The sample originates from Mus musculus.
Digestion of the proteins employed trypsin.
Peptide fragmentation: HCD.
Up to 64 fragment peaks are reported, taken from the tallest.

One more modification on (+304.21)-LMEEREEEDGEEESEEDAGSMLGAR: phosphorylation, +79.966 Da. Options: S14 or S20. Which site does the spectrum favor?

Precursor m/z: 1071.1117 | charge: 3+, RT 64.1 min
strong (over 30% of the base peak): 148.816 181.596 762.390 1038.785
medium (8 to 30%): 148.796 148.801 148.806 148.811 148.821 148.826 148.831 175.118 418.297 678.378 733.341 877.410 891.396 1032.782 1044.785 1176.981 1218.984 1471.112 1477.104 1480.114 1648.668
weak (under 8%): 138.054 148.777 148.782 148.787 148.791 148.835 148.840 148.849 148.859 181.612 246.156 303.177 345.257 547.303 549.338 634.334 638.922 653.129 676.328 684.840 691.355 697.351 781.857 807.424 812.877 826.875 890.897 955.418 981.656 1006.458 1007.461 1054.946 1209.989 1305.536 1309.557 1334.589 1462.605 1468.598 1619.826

The modification sits at S14, so the peptide is (+304.21)-LMEEREEEDGEEES(+79.97)EEDAGSMLGAR. S14 accounts for y8 at 762.390, y9 at 877.410 and y10 at 1006.458, which S20 cannot do.

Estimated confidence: 0.99
Fragment matches: 175.12 is y1, 246.16 is y2, 303.18 is y3, 418.30 is b1, 547.30 is y5, 549.34 is b2, 634.33 is y6, 678.38 is b3, 691.36 is y7, 733.34 is b9^2, 762.39 is y8, 807.42 is b4, 877.41 is y9, 890.90 is b12^2, 891.40 is b12^2 M+1, 955.42 is b13^2, 1006.46 is y10, 1007.46 is y10 M+1, 1462.61 is y14-H3PO4, 1648.67 is y16-H3PO4